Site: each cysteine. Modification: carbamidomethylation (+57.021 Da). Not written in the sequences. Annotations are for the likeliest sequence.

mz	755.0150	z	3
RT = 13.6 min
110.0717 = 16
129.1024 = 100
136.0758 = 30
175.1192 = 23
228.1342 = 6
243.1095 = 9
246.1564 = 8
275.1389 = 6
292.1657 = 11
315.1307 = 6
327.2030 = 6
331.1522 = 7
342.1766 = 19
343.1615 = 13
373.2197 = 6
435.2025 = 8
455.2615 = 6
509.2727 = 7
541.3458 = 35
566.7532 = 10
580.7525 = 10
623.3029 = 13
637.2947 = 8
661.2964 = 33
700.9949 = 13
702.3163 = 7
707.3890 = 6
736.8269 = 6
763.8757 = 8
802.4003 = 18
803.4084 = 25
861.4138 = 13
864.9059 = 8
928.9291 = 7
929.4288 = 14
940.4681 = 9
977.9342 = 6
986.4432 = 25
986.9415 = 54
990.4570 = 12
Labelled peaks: 175.1192 (y1+ +R); 435.2025 (y3+ +ME); 661.2964 (y5+ +PE); 331.1522 (y5++); 861.4138 (y7+ +SL); 990.4570 (y8+ +E); 928.9291 (y15++); 986.4432 (y16++ +D); 292.1657 (b2+ +YK); 580.7525 (b9++); 637.2947 (b10++ +L); 977.9342 (y16-NH3++); 275.1389 (b2-NH3+); 110.0717 (H immonium); 136.0758 (Y immonium); 929.4288 (y15++ M+1); 986.9415 (y16++ M+1)
Hits:
1. YKDESDREHLESLPEMER | very likely, 90%
Modifications: none; Molecular formula: C94H147N27O36S; Mass error: +0.4 ppm; Explained intensity: 45%; Backbone bonds with an ion: 8 of 17; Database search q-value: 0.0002; From protein: RNA polymerase-associated protein RTF1 (RTF1, P53064); Protein positions: 86-103; Observed mass: 2262.023 Da

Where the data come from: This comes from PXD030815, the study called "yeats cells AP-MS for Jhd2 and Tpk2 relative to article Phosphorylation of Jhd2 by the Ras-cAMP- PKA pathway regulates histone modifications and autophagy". Sample from Saccharomyces cerevisiae. Digestion of the proteins employed trypsin. Fragmentation: HCD; instrument: Q Exactive HF.